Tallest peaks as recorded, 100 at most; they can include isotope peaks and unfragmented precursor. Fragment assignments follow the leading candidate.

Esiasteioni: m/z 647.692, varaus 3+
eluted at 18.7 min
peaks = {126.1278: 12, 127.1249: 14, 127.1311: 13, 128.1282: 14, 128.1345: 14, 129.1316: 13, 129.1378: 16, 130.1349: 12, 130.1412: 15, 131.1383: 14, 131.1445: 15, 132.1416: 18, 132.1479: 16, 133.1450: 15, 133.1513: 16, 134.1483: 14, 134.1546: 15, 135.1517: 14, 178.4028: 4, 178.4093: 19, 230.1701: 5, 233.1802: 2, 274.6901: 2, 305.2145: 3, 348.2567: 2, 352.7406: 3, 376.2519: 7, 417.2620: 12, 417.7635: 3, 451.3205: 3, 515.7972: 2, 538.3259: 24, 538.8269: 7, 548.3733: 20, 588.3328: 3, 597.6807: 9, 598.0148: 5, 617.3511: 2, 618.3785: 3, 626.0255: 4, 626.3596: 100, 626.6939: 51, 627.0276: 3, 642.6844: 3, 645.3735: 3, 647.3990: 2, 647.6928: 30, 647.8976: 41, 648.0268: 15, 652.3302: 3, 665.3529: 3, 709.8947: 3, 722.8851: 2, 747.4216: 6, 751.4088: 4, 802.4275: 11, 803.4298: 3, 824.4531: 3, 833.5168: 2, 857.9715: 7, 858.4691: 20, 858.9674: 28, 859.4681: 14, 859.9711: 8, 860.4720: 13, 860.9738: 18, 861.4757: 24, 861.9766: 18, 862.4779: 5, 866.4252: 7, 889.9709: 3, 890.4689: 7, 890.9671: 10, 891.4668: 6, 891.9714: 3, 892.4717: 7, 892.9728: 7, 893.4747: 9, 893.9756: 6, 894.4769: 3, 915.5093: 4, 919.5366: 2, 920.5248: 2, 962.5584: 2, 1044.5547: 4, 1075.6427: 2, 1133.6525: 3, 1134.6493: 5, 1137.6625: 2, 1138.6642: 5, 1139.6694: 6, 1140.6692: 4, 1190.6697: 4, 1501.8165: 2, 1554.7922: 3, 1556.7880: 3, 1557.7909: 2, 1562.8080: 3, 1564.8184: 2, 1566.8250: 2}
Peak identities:
m/z 451.3205: y1+ +K[TMTpro]
m/z 548.3733: y2+ +P
m/z 274.6901: y2++
m/z 352.7406: y3++ +R
m/z 833.5168: y4+ +E
m/z 417.2620: y4++
m/z 962.5584: y5+ +E
m/z 1075.6427: y6+ +I
m/z 538.3259: y6++
m/z 1190.6697: y7+ +D
m/z 645.3735: y8++ +V
m/z 709.8947: y9++ +E
m/z 376.2519: b1+ +[TMTpro]-A
m/z 652.3302: b3+ +M[Oxidation]E
m/z 866.4252: b5+ +VD
m/z 1501.8165: y10-CH4SO+
m/z 588.3328: b3-CH4SO+
m/z 802.4275: b5-CH4SO+
m/z 915.5093: b6-CH4SO+
m/z 1044.5547: b7-CH4SO+
m/z 348.2567: a1+
m/z 626.3596: p-CH4SO+++
m/z 647.6928: p+++
m/z 305.2145: intact tag
m/z 126.1278: reporter
m/z 127.1249: reporter
m/z 127.1311: reporter
m/z 128.1282: reporter
m/z 128.1345: reporter
m/z 129.1316: reporter
m/z 129.1378: reporter
m/z 130.1349: reporter
m/z 130.1412: reporter
m/z 131.1383: reporter
m/z 131.1445: reporter
m/z 132.1416: reporter
m/z 132.1479: reporter
m/z 133.1450: reporter
m/z 133.1513: reporter
m/z 134.1483: reporter
m/z 134.1546: reporter
m/z 135.1517: reporter
m/z 417.7635: y4++ isotope
m/z 538.8269: y6++ isotope
m/z 626.6939: p-CH4SO+++ isotope
m/z 627.0276: p-CH4SO+++ 2nd isotope
m/z 648.0268: p+++ isotope
m/z 803.4298: b5-CH4SO+ isotope
Call: [TMTpro]-AM[Oxidation]EVDIEERPK[TMTpro]
Conf.: 0.99
Also possible: -
Modifications: a TMTpro tag on the N-terminus, oxidation on M2 and a TMTpro tag on K11
Calculated mass: 1940.0534 Da
Organism: Homo sapiens

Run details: Species of origin: Homo sapiens. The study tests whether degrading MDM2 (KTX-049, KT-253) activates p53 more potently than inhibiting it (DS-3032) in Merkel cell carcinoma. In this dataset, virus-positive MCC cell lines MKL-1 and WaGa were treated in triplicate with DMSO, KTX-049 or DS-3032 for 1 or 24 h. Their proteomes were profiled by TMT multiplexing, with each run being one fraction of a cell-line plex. Protein cleavage by trypsin. Setup: Orbitrap Fusion Lumos, HCD.